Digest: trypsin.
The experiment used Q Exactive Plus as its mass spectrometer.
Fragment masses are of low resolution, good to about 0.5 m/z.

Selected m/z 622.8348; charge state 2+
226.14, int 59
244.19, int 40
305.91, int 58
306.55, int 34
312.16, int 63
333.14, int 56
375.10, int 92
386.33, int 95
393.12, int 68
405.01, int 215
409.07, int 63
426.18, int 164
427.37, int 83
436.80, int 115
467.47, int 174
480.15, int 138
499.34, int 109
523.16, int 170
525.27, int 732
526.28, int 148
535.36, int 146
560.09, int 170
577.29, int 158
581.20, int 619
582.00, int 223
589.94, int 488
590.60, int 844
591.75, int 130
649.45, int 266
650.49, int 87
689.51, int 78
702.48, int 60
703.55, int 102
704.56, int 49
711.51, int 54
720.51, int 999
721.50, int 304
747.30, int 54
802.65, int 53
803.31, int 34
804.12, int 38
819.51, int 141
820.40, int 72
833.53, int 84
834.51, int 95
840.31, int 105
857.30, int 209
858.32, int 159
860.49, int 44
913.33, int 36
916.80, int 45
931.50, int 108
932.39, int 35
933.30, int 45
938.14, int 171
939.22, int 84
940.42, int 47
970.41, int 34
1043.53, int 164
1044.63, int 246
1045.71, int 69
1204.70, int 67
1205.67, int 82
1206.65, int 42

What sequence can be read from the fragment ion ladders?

Precursor: m/z 622.8348; charge: 2+; neutral mass: 1243.655 Da.

Beginning at water plus a proton (19.018), read the y ions from the C-terminus:
y? 535.36: +516.34 = an unresolved gap
y? 649.45: +114.09 = N
y? 720.51: +71.06 = A
y? 819.51: +99.00 = V
Taking the last y ion from MH+ leaves 425.15 = an unresolved gap

b ladder from the N-terminus, baseline proton = 1.007:
b? 312.16: +311.15 = an unresolved gap
b? 426.18: +114.02 = N
b? 525.27: +99.09 = V
b? 857.30: +332.03 = an unresolved gap
b? 970.41: +113.11 = L/I
From the last b ion to the whole peptide (MH+ - H2O): 256.24 = a mass that would fit K/Q + K/Q

Given the precursor mass, the b ion at 857.30 and the y ion at 535.36 break bonds that are 146.99 apart: F

From these steps alone: [gap 311.15]NVANFL[gap 256.24]. I and L are not distinguished.

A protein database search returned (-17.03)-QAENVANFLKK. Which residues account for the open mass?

Gap 311.15 -> (-17.03)-QAE (311.112)
Gap 256.24 -> KK (256.190)
Whole peptide: calculated 1243.656 Da, measured 1243.655.

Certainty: near certain, 99%
Peak annotations: 312.16 b3+; 409.07 b4-NH3+; 426.18 b4+; 467.47 y8++; 525.27 b5+; 526.28 b5+ 13C; 535.36 y4+; 649.45 y5+; 650.49 y5+ 13C; 702.48 y6-H2O+; 720.51 y6+; 721.50 y6+ 13C; 819.51 y7+; 820.40 y7+ 13C; 840.31 b8-NH3+; 857.30 b8+; 970.41 b9+; 1044.63 y9-H2O+; 1045.71 y9-H2O+ 13C